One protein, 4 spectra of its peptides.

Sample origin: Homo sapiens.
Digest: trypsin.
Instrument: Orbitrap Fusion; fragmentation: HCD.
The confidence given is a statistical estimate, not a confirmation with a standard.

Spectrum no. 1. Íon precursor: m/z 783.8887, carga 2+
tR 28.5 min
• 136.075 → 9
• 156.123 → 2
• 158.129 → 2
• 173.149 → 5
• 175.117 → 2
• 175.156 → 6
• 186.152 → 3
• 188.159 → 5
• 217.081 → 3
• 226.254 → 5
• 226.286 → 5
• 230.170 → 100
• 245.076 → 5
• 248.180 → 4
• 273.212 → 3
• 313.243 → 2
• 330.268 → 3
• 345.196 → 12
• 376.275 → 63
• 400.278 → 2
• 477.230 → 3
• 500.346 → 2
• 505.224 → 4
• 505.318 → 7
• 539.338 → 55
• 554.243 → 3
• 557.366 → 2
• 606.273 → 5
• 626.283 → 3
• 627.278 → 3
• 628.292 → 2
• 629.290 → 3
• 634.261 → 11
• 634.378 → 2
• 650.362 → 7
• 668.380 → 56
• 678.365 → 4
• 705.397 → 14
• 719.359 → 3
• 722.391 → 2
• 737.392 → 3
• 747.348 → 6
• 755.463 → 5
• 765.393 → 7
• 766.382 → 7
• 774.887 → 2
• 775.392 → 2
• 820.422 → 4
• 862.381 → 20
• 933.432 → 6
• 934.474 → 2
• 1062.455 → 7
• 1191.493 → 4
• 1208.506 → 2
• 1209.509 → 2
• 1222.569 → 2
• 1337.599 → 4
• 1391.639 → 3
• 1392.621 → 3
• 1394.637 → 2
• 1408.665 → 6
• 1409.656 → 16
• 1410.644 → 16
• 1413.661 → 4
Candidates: {"[TMT6plex]-DC[Carbamidomethyl]EIDAEEK[TMT6plex]": 0.99}
Fragment assignments:
  230.170 cleaved tag
  345.196 b1
  376.275 y1
  477.230 a2
  505.224 b2
  505.318 y2
  606.273 a3
  634.261 b3
  705.397 y4
  719.359 a4
  747.348 b4
  774.887 parent-H2O 2+
  775.392 parent-H2O 2+ isotope
  820.422 y5
  862.381 b5
  933.432 b6
  1062.455 b7
  1191.493 b8
  1222.569 y8

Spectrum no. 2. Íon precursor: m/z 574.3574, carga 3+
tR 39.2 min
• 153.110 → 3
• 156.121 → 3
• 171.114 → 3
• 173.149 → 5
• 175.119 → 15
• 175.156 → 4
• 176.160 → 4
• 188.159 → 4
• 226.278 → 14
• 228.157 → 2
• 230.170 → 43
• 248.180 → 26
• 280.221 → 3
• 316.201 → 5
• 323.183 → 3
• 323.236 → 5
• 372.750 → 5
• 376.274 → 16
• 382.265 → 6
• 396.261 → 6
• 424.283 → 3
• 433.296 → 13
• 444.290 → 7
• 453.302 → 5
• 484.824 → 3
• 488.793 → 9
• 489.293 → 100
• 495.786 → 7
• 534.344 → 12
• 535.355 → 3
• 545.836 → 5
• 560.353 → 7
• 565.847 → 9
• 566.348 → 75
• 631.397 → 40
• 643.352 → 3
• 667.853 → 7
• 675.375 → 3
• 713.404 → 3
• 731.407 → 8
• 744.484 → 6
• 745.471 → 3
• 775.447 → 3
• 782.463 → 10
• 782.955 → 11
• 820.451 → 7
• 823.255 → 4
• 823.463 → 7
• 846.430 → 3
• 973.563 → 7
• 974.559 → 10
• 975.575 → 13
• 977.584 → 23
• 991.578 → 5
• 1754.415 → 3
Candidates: {"[TMT6plex]-K[TMT6plex]GFADIPTGK[TMT6plex]": 0.99}
Fragment assignments:
  230.170 cleaved tag
  316.201 y4 2+
  376.274 y1
  396.261 b3 2+
  433.296 y2
  489.293 b5 2+
  534.344 y3
  545.836 b6 2+
  631.397 y4
  744.484 y5
  977.584 b5

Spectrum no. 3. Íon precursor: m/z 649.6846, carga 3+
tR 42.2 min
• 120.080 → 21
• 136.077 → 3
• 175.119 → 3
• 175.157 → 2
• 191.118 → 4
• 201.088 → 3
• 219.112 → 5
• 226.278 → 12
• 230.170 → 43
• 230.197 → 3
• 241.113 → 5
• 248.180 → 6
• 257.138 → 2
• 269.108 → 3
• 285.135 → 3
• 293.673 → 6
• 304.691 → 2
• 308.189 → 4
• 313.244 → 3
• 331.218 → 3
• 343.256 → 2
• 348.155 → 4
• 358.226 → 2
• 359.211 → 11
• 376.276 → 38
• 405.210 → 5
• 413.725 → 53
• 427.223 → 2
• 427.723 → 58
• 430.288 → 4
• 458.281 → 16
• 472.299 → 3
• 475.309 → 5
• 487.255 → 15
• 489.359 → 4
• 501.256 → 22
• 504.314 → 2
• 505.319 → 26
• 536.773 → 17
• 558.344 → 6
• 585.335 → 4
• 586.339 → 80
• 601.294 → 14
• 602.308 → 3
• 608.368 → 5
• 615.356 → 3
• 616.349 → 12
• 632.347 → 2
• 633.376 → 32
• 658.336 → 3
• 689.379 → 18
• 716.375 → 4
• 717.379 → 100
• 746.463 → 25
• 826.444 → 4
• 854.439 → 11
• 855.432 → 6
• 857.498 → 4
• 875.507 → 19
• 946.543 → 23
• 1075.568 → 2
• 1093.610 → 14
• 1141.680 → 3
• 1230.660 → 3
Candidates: {"[TMT6plex]-EVQMHFAELQEK[TMT6plex]": 0.99}
Fragment assignments:
  120.080 imm F
  191.118 FA-CO internal
  201.088 AE internal
  219.112 FA internal
  230.170 cleaved tag
  241.113 MH-CO internal
  257.138 HF-CO internal
  269.108 MH internal
  285.135 HF internal
  308.189 y3-H2O 2+
  331.218 a1
  348.155 FAE internal
  359.211 b1
  376.276 y1
  427.723 b5 2+
  430.288 a2
  458.281 b2
  501.256 b6 2+
  505.319 y2
  536.773 b7 2+
  558.344 a3
  586.339 b3
  601.294 b8 2+
  616.349 y3-NH3
  633.376 y3
  717.379 b4
  746.463 y4
  826.444 a5
  854.439 b5
  857.498 y5-H2O
  875.507 y5
  946.543 y6
  1093.610 y7
  1230.660 y8

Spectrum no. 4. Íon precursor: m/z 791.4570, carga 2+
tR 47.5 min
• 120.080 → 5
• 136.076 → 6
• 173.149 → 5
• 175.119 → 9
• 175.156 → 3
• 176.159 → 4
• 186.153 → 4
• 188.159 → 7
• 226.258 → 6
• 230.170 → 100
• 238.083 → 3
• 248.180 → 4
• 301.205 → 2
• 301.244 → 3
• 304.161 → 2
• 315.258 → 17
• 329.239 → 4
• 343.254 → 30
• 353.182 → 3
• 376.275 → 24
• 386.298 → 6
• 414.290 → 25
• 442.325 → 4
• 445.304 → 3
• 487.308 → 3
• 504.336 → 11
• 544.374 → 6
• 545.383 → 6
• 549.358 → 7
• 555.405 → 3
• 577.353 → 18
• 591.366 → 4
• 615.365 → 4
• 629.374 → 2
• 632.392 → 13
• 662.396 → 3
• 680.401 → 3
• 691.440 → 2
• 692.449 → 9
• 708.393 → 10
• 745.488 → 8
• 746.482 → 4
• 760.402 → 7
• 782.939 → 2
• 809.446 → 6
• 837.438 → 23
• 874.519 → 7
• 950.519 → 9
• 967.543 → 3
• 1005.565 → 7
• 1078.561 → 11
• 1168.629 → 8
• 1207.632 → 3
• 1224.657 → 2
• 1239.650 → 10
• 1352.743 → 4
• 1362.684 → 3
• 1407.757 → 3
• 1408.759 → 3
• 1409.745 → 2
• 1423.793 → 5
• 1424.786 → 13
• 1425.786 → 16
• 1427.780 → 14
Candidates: {"[TMT6plex]-LAYMELQQK[TMT6plex]": 0.99}
Fragment assignments:
  136.076 imm Y
  230.170 cleaved tag
  315.258 a1
  343.254 b1
  376.275 y1
  386.298 a2
  414.290 b2
  487.308 y2-NH3
  504.336 y2
  549.358 a3
  577.353 b3
  615.365 y3-NH3
  632.392 y3
  680.401 a4
  708.393 b4
  782.939 parent-NH3 2+
  809.446 a5
  837.438 b5
  874.519 y5
  950.519 b6
  1005.565 y6
  1168.629 y7
  1239.650 y8

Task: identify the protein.
Centromere protein F (CENPF, P49454).